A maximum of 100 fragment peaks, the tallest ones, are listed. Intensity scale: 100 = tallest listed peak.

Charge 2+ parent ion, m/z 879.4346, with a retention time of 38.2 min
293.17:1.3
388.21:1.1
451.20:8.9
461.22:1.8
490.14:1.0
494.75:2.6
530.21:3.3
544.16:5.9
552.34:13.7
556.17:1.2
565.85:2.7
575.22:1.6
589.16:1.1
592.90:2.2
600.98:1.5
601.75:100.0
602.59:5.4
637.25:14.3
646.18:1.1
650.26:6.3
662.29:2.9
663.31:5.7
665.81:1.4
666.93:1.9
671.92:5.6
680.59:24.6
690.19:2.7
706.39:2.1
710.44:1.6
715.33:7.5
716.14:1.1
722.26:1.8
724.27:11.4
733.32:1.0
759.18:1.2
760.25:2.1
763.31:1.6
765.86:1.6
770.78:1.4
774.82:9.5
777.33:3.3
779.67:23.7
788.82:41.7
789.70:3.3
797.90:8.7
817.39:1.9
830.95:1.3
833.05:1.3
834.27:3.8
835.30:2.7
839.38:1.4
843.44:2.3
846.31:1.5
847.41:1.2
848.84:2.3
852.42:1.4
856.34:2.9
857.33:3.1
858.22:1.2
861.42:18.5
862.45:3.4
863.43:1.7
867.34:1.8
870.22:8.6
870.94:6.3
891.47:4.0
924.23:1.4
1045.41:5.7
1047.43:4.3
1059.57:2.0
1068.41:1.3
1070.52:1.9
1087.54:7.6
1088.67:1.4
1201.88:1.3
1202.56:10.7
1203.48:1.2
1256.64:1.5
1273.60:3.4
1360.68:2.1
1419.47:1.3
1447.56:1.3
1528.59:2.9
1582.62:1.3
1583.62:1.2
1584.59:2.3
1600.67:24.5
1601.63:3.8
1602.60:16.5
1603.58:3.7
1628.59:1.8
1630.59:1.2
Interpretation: (+304.21)-RQTSGGPVDASSEY
Conf.: 99%
Competing matches: none
Modified residues: a TMTpro tag on the N-terminus | Molecular formula: C67[13C]7H117N19[15N]2O28 | Error: -0.3 ppm | Share of listed intensity explained: 41% | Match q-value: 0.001 | Protein: ATP synthase peripheral stalk subunit F6, mitochondrial (ATP5PF, P18859) | Residues: 54-67 | Organism: Homo sapiens | Measured neutral mass: 1756.855 Da | Order not shown by the fragments: R1-S4, P7-V8
Fragment assignments: 601.75 -> b9++ | 637.25 -> b10++ | 662.29 -> a3 | 724.27 -> b12++ | 760.25 -> b4-NH3 | 777.33 -> b4 | 788.82 -> b13++ | 870.22 -> p-H2O++ | 891.47 -> b6 | 1059.57 -> a8 | 1087.54 -> b8 | 1088.67 -> b8 M+1 | 1202.56 -> b9 | 1203.48 -> b9 M+1 | 1273.60 -> b10 | 1360.68 -> b11

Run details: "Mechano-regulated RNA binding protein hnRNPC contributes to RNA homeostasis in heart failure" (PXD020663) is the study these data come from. In terms of species, the sample is from Homo sapiens. The study asks how extracellular matrix remodelling in heart failure changes the RNA-binding protein hnRNPC, its localisation to the sarcomeric Z-disk, and alternative splicing. The proteomics part uses hnRNPC immunoprecipitation and TMT-labelled quantitative proteomics. Proteins were subjected to digestion with trypsin. Setup: Orbitrap Fusion Lumos, CID. Low-resolution MS/MS; allow 0.5 m/z on fragment masses.